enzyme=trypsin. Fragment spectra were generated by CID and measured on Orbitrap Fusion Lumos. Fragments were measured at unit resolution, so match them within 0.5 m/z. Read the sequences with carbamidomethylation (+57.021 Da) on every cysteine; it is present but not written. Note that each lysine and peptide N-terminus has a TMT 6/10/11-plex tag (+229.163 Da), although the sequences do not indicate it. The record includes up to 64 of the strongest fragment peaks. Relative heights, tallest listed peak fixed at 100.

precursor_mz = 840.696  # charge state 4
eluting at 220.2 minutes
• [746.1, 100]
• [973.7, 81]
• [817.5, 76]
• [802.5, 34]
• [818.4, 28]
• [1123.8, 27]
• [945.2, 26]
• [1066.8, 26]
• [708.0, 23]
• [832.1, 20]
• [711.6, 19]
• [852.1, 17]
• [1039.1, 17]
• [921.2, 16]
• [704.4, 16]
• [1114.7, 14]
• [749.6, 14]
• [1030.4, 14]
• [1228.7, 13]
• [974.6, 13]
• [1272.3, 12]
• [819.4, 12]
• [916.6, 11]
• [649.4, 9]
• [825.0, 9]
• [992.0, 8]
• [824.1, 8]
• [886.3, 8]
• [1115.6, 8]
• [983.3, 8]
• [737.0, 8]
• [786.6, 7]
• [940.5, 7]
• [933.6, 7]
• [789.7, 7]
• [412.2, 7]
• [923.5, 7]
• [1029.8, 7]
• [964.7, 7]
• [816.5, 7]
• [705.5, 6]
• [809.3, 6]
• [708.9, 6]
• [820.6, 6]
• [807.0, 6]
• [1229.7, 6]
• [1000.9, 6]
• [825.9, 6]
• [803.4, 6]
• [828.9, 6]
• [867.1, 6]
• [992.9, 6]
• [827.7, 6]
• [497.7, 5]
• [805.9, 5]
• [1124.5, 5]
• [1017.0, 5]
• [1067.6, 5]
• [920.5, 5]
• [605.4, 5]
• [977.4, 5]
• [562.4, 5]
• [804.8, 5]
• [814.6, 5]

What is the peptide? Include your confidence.
- MPFVIPSINWGGEVIPHAAAQEHSWK	99%

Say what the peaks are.
562.4	y2
605.4	b3
649.4	y3
704.4	b4
705.5	b4+i
708.0	b10^2
711.6	y17^3
746.1	y11^2
749.6	y18^3
802.5	y12^2
817.5	b5
818.4	b5+i
852.1	y13^2
916.6	y14^2
945.2	y15^2
973.7	y16^2
1066.8	y17^2
1114.7	b8 or y7
1123.8	y18^2 or b19^2
1228.7	b9
1229.7	b9+i
1272.3	y21^2

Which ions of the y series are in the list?
y2, y3, y11, y12, y13, y14, y15, y16, y17, y18 and y21.

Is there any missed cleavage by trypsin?
Missed cleavages: none.